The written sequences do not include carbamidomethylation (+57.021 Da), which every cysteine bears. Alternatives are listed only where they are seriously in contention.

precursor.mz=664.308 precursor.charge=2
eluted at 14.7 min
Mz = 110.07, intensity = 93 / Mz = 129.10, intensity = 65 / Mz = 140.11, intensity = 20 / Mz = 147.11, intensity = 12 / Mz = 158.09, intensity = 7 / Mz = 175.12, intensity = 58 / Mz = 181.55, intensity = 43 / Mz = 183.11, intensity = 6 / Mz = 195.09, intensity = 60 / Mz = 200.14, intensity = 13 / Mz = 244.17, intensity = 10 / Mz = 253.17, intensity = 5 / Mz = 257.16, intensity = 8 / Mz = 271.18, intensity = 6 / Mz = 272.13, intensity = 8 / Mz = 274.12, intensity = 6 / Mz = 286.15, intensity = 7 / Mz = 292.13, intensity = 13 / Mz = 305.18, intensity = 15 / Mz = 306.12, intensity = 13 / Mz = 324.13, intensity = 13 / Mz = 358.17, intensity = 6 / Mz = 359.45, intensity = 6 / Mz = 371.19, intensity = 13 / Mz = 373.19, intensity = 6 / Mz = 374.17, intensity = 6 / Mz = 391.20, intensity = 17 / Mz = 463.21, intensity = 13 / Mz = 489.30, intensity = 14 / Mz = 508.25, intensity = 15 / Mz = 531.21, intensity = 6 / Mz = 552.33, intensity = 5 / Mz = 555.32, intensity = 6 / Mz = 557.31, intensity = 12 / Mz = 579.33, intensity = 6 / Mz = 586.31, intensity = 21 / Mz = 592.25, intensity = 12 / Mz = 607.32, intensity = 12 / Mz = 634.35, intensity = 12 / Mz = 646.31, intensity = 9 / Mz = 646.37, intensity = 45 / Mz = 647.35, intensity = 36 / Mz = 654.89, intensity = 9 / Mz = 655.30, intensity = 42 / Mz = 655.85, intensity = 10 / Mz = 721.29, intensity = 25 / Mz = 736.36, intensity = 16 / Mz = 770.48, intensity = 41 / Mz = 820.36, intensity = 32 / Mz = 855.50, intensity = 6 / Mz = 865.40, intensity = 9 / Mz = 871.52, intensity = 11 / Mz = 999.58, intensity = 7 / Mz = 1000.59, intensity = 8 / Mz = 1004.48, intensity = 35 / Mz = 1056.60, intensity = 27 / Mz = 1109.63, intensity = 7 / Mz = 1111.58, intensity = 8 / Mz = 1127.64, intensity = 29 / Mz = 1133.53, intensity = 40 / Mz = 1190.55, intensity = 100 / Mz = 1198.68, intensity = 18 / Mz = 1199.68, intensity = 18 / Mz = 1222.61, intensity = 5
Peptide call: HGEK(prop)VEECQR
Confidence: 0.90
Calculated mass: 1326.5986 Da; Bond coverage: 8 of 9; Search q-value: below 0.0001; Source protein: Plectin (PLEC, Q15149); Residues: 1398-1407; Taxon: Homo sapiens; Measured neutral mass: 1326.601 Da; Order not fixed by the main ion series: C8-Q9
Identified fragments: H immonium (110.07), y1-NH3 (158.09), y1 (175.12), b2 (195.09), y2-NH3 (286.15), b3-H2O (306.12), b3 (324.13), int GEK(prop) (371.19), y3 (463.21), b4 (508.25), a5 (579.33), y4 (592.25), b5 (607.32), precursor-H2O^2 (655.30), y5 (721.29), b6 (736.36), y6 (820.36), b7 (865.40), y7 (1004.48), y8 (1133.53), y9 (1190.55)

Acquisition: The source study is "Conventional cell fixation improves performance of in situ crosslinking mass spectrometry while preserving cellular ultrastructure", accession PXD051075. Organisms in this study: Escherichia coli and Homo sapiens. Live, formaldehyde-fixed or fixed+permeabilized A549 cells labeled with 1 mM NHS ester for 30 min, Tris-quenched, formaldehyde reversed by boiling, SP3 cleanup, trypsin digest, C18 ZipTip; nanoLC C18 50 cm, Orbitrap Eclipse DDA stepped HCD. Sample conditions: strain: A549; material: cells; treatment: no fixation; dose: 1 mM labeling reagent; time: 30 min labeling; medium: Ham's F-12K with 10% FBS. The digest was prepared with trypsin. Instrument: Orbitrap Eclipse (fragmentation by HCD).